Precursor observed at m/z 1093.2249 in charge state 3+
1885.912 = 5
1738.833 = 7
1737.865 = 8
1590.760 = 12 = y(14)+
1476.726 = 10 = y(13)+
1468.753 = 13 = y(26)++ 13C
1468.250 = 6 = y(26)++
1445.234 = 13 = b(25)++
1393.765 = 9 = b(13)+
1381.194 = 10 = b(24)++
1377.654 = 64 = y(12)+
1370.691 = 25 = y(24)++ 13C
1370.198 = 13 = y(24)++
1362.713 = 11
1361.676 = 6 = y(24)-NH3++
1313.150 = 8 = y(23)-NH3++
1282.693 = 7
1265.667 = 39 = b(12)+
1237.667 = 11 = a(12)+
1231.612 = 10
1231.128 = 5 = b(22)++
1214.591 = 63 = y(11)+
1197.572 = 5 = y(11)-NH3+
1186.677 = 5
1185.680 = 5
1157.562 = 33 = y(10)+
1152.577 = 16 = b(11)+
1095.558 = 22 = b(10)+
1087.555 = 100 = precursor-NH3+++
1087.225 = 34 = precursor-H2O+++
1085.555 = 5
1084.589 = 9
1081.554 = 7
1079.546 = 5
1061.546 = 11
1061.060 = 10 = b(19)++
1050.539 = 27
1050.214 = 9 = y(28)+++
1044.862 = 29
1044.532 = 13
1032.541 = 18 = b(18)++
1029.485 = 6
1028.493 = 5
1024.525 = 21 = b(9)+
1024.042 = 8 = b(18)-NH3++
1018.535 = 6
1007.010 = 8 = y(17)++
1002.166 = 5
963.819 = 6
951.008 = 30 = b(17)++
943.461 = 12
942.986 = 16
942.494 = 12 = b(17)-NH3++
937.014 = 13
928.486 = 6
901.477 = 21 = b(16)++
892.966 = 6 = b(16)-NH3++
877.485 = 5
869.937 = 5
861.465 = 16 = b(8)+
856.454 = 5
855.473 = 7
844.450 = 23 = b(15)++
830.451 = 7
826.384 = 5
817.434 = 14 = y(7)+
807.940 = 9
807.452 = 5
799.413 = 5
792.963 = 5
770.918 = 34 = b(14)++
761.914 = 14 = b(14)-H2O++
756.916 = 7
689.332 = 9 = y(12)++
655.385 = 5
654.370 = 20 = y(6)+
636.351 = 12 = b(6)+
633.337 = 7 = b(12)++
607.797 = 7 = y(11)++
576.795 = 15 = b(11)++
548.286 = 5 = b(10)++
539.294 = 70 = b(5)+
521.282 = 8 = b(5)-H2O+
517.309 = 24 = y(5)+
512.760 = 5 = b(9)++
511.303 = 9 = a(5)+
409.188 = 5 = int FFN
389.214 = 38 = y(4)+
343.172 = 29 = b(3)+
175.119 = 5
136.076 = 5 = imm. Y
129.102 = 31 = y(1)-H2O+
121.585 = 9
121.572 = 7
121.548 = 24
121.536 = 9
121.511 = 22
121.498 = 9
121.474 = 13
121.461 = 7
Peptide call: EGRPVPPQYAGLKFFNVYGPNEYHKGGQK
Assignment confidence: 99%
Calculated mass: 3276.6469 Da; Cleavages seen: 20 of 28; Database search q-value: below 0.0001; From protein: ADP-L-glycero-D-manno-heptose-6-epimerase (hldD, B2UQ57); Protein's organism: Akkermansia muciniphila; Precursor neutral mass: 3276.653 Da; Stretches of unproven order: G2-R3, P4-V5, P7-Q8, P20-E22, G26-K29

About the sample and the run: Sample origin: Akkermansia muciniphila ATCC BAA-835. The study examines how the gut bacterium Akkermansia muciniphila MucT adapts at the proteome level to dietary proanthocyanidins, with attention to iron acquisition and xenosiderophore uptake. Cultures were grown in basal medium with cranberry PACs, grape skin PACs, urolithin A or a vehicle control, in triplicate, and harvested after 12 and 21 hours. The sample: strain: MucT (ATCC BAA-835); material: cells; medium: basal medium; treatment: vehicle control; time: 21 h. Digestion protease: trypsin. The peptide ions were fragmented by HCD; the mass spectrometer was Orbitrap Exploris 480.